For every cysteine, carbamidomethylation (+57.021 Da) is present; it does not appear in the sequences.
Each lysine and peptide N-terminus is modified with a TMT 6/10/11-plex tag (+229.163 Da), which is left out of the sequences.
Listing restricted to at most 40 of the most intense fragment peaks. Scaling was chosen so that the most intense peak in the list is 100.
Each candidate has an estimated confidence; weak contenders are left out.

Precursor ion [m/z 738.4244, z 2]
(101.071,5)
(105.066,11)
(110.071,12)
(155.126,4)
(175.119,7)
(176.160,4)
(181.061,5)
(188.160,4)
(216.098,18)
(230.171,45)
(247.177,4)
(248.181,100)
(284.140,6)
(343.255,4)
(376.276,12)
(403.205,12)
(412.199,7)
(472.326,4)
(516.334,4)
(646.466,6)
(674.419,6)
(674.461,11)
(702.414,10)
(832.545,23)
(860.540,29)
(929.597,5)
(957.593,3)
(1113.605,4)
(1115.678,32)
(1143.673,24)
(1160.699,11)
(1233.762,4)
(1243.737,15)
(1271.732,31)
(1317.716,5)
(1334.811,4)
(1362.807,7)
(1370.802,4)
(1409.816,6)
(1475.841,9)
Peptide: SKWPWQVS 98%
Mods: only the fixed ones
Chemical formula: C65[13C]8H108N14[15N]2O16
Backbone bonds with an ion: 6 of 7
Cleavage: one end was not made by the enzyme
Stretches of unproven order: S1-K2
Marked peaks: 101.071 [imm. Q] | 230.171 [tag ion] | 412.199 [internal-PWQ] | 646.466 [a2+] | 674.461 [b2+] | 832.545 [a3+] | 860.540 [b3+] | 929.597 [a4+] | 957.593 [b4+] | 1115.678 [a5+] | 1143.673 [b5+] | 1243.737 [a6+] | 1271.732 [b6+] | 1370.802 [b7+] | 1475.841 [p+]

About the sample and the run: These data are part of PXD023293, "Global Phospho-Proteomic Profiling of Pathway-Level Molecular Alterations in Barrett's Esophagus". The material is from Homo sapiens. Sample conditions: material: esophageal biopsy; multiplexed: Barrett's esophagus, paired adjacent normal and non-Barrett's control biopsies. Proteolytic enzyme: trypsin. Analysis was carried out on Q Exactive HF-X. Processing: isotope clusters collapsed and converted to charge 1; other peaks left as measured.